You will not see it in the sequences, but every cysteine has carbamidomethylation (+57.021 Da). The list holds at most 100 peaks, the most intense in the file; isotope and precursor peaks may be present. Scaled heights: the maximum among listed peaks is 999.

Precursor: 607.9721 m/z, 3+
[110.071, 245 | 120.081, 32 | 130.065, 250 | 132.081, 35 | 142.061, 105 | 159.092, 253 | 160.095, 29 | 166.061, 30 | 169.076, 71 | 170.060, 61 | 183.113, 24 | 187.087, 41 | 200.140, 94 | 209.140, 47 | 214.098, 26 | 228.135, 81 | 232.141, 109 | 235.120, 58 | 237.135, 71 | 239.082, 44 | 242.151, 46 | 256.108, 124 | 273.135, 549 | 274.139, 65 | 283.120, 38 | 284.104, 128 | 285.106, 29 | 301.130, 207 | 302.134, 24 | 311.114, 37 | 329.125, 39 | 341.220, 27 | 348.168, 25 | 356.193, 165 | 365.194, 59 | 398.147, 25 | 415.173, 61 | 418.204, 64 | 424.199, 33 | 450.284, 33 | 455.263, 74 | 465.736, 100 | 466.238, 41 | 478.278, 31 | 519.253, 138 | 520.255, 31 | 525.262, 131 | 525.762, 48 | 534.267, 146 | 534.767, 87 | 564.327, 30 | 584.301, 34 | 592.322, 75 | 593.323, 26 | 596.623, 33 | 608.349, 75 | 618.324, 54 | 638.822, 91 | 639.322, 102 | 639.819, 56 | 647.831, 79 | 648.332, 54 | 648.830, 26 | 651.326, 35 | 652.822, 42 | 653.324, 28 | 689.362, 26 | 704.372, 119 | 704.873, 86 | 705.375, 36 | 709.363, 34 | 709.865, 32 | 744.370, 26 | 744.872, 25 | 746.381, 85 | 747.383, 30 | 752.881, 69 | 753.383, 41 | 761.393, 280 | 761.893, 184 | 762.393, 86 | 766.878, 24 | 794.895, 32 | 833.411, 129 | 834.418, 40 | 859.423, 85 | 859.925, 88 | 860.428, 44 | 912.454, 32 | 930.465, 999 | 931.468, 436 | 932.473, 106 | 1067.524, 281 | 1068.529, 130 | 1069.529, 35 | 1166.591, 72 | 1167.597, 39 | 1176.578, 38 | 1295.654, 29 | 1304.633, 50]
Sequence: NWNIQVHPSGAVTGEGR - firm, 98%
Modifications: none; Calculated mass: 1820.8918 Da; Precursor error: +1.5 ppm; Matched intensity: 79%; Bond coverage: 13 of 16; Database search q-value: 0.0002; Source protein: (rape) hypothetical protein (DARMORV10_A03P41700.1, A0A816W4B4); Precursor neutral mass: 1820.894 Da; Order not fixed by the main ion series: N1-W2, G14-E15, G16-R17
Labelled peaks: Imm-H (110.071), Imm-W (159.092), Imm-W 13C (160.095), internal NI-28 (200.140), internal VH-28 (209.140), internal NI (228.135), y2 (232.141), internal HP (235.120), internal VH (237.135), internal IQ (242.151), a2 (273.135), a2 13C (274.139), b2-18 (283.120), b2-17 (284.104), b2-17 13C (285.106), b2 (301.130), b2 13C (302.134), internal IQV (341.220), internal NIQ (356.193), internal QVH (365.194), b3-17 (398.147), b3 (415.173), y4 (418.204), internal NIQV (455.263), y10^2+ (465.736), y10^2+ 13C (466.238), internal IQVH (478.278), y5 (519.253), y5 13C (520.255), y11-18^2+ (525.262), y11-18^2+ 13C (525.762), y11^2+ (534.267), y11^2+ 13C (534.767), y6 (618.324), y13-18^2+ (638.822), y13-17^2+ (639.322), y13-17^2+ 13C (639.819), y13^2+ (647.831), y13^2+ 13C (648.332), y13^2+ 13C2 (648.830), y7 (689.362), y14^2+ (704.372), y14^2+ 13C (704.873), y14^2+ 13C2 (705.375), y8 (746.381), y8 13C (747.383), y15-17^2+ (752.881), y15-17^2+ 13C (753.383), y15^2+ (761.393), y15^2+ 13C (761.893), y15^2+ 13C2 (762.393), y9 (833.411), y9 13C (834.418), y10-18 (912.454), y10 (930.465), y10 13C (931.468), y10 13C2 (932.473), y11 (1067.524), y11 13C (1068.529), y11 13C2 (1069.529), y12 (1166.591), y12 13C (1167.597)

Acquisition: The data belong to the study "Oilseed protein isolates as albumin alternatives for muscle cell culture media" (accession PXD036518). Sample conditions: organism: Brassica napus; material: rapeseed protein isolate; extract: alkaline extraction, acid precipitation, soluble at pH 7.2, ultrafiltration 3 kDa. Digestion of the proteins employed trypsin. Which instrument and fragmentation? Orbitrap Exploris 480 and HCD.